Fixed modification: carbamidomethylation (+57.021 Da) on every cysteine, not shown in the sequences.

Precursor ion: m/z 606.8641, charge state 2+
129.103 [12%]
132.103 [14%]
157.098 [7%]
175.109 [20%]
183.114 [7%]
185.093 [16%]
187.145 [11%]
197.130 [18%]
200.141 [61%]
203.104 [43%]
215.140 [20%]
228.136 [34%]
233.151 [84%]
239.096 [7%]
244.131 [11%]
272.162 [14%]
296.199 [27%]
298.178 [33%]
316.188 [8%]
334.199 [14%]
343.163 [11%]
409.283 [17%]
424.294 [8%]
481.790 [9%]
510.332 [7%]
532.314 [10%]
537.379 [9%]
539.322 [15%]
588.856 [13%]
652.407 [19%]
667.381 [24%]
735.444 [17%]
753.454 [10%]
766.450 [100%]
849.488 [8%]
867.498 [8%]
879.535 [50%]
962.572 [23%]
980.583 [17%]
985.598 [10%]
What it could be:
1. NLDKPVVITTL	0.99
Modified residues: none
Molecular formula: C55H97N13O17
Mass error: +0.9 ppm
Measured neutral mass: 1211.714 Da
Cleavage: one end was not made by the enzyme
Stretches of unproven order: N1-L2, K4-V6
Ions assigned:
- 132.103: y1
- 175.109: internal TT-CO
- 185.093: internal TT-H2O
- 197.130: internal PV
- 200.141: a2
- 203.104: internal TT
- 215.140: y2-H2O
- 228.136: b2
- 233.151: y2
- 244.131: internal DK
- 296.199: internal PVV
- 316.188: y3-H2O
- 334.199: y3
- 343.163: b3
- 409.283: internal PVVI
- 424.294: internal KPVV
- 481.790: b9-H2O 2+
- 510.332: internal PVVIT
- 532.314: b10-H2O 2+
- 667.381: b6
- 766.450: b7
- 879.535: b8
- 962.572: b9-H2O
- 980.583: b9
- 985.598: y9

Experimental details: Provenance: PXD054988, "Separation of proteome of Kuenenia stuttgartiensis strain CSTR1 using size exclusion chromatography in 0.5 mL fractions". The sample derives from Candidatus Kuenenia stuttgartensis. Sample conditions: run type: fraction series; strain: CSTR1; material: cell extract; extract: size exclusion fraction F3 (0.5 mL); fraction: F3. The protease used was trypsin. Note that the data were acquired on Orbitrap Fusion with HCD fragmentation.